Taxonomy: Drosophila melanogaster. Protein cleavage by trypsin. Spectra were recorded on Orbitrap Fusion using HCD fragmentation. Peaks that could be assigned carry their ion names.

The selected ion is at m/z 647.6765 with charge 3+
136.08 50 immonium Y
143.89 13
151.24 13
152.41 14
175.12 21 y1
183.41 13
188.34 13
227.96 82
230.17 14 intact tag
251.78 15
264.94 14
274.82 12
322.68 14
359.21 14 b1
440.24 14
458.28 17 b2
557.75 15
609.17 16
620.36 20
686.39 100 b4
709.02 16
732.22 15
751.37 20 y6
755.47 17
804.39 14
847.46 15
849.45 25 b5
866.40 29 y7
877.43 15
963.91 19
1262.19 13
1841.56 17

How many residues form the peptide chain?
It has 14 residues.

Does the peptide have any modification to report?
Yes. On the peptide: a TMT 6/10/11-plex tag on the N-terminus.

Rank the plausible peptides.
[TMT6plex]-EVLDYLLDEAQFTR 99%

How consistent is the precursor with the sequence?
The m/z calculates to 647.6771, so the error is -0.9 ppm.

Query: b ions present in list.
b1, b2, b4 and b5.